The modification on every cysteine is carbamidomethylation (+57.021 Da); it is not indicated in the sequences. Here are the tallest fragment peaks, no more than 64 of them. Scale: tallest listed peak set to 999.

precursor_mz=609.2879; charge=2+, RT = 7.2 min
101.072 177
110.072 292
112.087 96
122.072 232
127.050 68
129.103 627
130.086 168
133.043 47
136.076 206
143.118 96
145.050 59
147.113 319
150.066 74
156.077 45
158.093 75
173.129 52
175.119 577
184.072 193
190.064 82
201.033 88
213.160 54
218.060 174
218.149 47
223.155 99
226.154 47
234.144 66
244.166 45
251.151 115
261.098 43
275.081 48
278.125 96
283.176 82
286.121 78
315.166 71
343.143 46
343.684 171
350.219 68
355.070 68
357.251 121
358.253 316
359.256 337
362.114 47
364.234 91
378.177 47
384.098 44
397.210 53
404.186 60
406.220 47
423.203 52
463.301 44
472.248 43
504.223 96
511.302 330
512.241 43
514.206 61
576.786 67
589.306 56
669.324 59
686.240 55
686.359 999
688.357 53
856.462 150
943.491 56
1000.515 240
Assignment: GCGSGLPGKNDR
Est. probability: 50%
Alternative assignments: GCGSGIPGKNDR (50%)
Precursor neutral mass: 1216.561 Da
Fragment ions for the leading candidate:
y1+	175.12
y3+	404.19
y5+	589.31
y6+	686.36
y6++	343.68
y8+	856.46
y9+	943.49
y9++	472.25
y10+	1000.52
b2+	218.06
b3+	275.08
b4+	362.11
y1-NH3+	158.09
y6-NH3+	669.32
b6-H2O+	514.21
a2+	190.06
PGK internal	283.18
GSGL internal	315.17
PGKND internal	512.24
immonium R-NH3	112.09
immonium C(cam)	133.04

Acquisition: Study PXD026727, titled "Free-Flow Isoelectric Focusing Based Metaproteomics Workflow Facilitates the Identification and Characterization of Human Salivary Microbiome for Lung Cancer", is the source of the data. The protease used was trypsin. Tandem mass spectra were obtained on Q Exactive Plus by means of HCD fragmentation.